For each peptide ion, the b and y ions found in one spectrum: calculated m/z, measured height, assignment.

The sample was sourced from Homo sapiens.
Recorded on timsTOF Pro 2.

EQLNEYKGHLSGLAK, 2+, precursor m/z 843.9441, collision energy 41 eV
388.255:100 = y4
614.278:88 = b5
782.452:88 = y8
777.341:84 = b6
905.436:81 = b7
1299.633:67 = b11
485.235:51 = b4
1202.653:46 = y11
910.547:45 = y9
588.372:44 = y6
1316.696:33 = y12
1073.610:7 = y10

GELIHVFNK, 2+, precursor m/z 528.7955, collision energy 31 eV
300.155:100 = b3
910.478:77 = b8
644.352:70 = y5
413.239:69 = b4
507.293:61 = y4
870.520:56 = y7
408.224:54 = y3
649.367:51 = b6
550.298:45 = b5
757.436:32 = y6
796.435:32 = b7

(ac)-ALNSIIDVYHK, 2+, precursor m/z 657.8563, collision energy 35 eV
447.235:100 = y3
1088.573:99 = y9
974.531:83 = y8
774.414:62 = y6
661.330:42 = y5
887.499:33 = y7
546.303:20 = y4

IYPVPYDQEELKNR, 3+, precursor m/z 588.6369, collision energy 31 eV
646.318:100 = y10++
916.485:44 = y7
659.383:27 = y5
597.791:26 = y9++
744.378:25 = y12++
1291.628:22 = y10
516.259:19 = y8++
417.257:18 = y3
788.426:17 = y6
289.162:14 = y2
1194.575:14 = y9
695.852:13 = y11++
374.207:13 = b3
1031.512:12 = y8

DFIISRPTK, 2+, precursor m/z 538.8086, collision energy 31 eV
701.430:100 = y6
814.515:49 = y7
588.346:45 = y5
376.187:36 = b3
263.103:30 = b2
345.213:30 = y3
489.271:28 = b4
732.404:19 = b6

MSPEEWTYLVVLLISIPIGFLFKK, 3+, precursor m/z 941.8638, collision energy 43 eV
760.297:100 = b6
574.218:88 = b5
1335.629:85 = b11
1303.256:78 = y22++
1190.208:60 = y20++
949.587:41 = y8
1062.671:25 = y9
211.642:6 = y3++

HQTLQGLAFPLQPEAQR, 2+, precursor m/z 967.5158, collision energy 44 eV
849.458:100 = b8
996.526:76 = b9
608.315:70 = b5
480.257:65 = b4
778.421:59 = b7
367.172:59 = b3
600.310:57 = y5
1334.722:53 = b12
1206.663:53 = b11
503.257:52 = y4
728.369:51 = y6
1668.907:51 = y15
1156.611:50 = y10
1326.716:50 = y12
938.505:38 = y8
1085.574:29 = y9

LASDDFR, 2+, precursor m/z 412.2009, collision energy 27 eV
639.273:100 = y5
710.310:77 = y6
437.214:39 = y3
322.187:35 = y2
552.241:13 = y4

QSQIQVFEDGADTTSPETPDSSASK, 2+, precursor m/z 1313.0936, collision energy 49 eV
1105.501:100 = y11
960.479:91 = b8
1018.469:85 = y10
691.326:74 = y7
1318.591:40 = b12
1422.623:31 = y14
1075.505:22 = b9

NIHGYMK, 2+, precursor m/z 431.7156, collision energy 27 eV
748.381:100 = y6
585.278:68 = b5
441.217:67 = y3
635.297:47 = y5
498.238:26 = y4